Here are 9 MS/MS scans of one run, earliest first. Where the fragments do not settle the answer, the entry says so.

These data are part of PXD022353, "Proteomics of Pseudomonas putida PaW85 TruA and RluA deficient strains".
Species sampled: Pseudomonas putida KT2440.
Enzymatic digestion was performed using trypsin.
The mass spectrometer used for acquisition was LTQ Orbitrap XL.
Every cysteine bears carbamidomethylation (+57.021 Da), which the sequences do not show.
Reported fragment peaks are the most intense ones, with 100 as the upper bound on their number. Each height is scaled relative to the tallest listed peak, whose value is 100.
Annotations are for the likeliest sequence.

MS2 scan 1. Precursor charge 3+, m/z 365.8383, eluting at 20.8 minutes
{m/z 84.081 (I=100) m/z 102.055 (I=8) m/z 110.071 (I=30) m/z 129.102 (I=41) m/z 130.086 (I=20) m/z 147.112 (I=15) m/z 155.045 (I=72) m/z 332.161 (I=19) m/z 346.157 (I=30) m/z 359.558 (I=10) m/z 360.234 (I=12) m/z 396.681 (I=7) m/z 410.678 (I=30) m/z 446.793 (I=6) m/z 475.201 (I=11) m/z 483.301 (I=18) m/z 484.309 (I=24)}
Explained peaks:
y1 +K	147.112
b5++	346.157
b6++ +E	410.678
b7++ +E	475.201
y1-H2O	129.102
y1-NH3	130.086
immonium K-NH3	84.081
immonium E	102.055
immonium H	110.071
Call: HRMEHEEK, 80%; alternatively something else, 20%

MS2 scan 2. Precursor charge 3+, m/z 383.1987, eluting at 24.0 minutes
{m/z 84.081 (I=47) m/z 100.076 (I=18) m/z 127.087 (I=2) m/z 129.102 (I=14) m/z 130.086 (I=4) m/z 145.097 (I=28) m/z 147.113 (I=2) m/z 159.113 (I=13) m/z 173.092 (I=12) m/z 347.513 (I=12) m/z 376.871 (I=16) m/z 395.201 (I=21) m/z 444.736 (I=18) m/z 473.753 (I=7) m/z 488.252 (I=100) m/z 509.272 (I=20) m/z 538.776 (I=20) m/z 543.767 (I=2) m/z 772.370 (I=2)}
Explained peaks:
y6++	395.201
y7++ +V	444.736
y8++ +S	488.252
y9++ +T	538.776
b2 +AT	173.092
y6-NH3	772.370
a2	145.097
Call: ATSVSQENRR, 90%
Mods: none
Elemental formula: C44H78N18O18

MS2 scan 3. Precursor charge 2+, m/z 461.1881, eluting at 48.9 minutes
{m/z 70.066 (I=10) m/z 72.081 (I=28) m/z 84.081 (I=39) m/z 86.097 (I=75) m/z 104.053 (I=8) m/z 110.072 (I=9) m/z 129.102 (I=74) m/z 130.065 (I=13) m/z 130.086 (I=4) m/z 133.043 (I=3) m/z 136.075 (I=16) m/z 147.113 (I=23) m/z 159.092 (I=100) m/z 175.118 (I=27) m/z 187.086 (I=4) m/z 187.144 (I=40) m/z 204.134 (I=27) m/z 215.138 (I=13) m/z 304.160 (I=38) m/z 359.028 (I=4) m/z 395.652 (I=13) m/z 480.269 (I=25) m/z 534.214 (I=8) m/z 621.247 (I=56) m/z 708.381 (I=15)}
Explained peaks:
y1 +R	175.118
y2 +E	304.160
y4 +DD	534.214
y5 +S	621.247
y6-NH3++	395.652
immonium W	159.092
Call: GGWSDDER, 85%; alternatively something else, 15%
Mods: none
Elemental formula: C37H52N12O16

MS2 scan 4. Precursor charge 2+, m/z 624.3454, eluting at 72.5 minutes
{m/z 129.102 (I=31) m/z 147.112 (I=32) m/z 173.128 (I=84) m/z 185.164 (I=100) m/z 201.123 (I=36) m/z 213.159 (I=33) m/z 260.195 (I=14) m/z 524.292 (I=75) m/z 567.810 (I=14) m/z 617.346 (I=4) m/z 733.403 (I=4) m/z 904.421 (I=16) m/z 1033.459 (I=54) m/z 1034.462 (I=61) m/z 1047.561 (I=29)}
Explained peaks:
y1 +K	147.112
y2 +L	260.195
y6	733.403
y9 +NSL	1047.561
b2 +SI	201.123
y1-H2O	129.102
a2	173.128
Call: SINSLKTDELK, 90%
Mods: none
Elemental formula: C53H94N14O20

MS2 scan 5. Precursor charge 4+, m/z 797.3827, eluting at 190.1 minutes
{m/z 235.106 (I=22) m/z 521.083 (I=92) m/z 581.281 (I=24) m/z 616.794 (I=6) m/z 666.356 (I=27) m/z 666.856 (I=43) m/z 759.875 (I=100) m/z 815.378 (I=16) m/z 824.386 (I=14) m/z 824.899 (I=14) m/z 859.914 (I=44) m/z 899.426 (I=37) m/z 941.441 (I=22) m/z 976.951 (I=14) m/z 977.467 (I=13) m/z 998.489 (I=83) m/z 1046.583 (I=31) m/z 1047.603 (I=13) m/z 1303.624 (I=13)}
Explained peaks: no ion series assigned
Call: unassigned

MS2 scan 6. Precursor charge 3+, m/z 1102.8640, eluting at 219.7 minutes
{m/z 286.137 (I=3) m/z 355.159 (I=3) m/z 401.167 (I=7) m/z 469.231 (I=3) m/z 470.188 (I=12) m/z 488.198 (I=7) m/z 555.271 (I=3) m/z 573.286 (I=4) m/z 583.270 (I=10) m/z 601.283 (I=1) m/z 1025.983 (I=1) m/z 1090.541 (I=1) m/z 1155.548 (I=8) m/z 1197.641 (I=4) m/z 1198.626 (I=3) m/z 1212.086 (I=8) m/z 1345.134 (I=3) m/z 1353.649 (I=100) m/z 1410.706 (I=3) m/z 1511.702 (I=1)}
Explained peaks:
y21++	1155.548
y22++ +I	1212.086
y25++ +PSV	1353.649
b3 +DGL	286.137
b4 +D	401.167
b5 +S	488.198
b6 +I	601.283
y25-NH3++	1345.134
b5-H2O	470.188
b6-H2O	583.270
a6	573.286
Call: DGLDSIPSVIMEGTDSDRAQEALAGEQQVFK, 60%; alternatively something else, 40%

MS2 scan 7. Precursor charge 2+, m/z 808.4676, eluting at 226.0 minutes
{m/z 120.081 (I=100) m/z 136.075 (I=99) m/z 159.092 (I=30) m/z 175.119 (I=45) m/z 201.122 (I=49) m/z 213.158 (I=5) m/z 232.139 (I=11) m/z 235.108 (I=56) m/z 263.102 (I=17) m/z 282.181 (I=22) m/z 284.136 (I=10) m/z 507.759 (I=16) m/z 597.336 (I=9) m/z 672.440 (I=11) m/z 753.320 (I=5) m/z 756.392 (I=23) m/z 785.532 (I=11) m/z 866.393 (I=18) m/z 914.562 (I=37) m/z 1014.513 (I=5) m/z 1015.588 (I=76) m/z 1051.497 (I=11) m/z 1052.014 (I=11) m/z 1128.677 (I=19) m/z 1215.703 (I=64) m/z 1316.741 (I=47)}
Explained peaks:
y1 +R	175.119
y6	672.440
y7 +L	785.532
y8 +E	914.562
y10 +DV	1128.677
y11 +S	1215.703
y12 +T	1316.741
b2 +LS	201.122
b3-H2O	282.181
Call: LSVTSDVELTLLAVR, 99%
Mods: none
Elemental formula: C71H126N18O24

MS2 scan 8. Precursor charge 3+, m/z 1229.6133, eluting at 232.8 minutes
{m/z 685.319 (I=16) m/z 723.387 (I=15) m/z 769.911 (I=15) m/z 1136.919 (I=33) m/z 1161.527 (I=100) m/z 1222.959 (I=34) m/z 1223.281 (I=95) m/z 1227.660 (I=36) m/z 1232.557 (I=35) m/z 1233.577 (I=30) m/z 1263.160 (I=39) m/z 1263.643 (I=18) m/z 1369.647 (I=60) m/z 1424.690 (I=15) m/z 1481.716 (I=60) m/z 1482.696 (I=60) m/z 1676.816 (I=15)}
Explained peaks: no ion series assigned
Call: unknown

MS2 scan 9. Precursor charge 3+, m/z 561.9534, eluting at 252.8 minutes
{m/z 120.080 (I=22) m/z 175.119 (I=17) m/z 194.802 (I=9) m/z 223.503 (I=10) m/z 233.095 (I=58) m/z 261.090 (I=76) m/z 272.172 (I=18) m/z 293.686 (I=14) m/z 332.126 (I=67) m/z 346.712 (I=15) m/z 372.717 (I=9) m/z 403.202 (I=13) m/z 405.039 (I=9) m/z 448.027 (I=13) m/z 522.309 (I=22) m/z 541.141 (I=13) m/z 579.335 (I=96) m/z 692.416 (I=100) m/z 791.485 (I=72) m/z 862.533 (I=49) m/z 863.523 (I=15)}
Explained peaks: no ion series assigned
Call: unidentified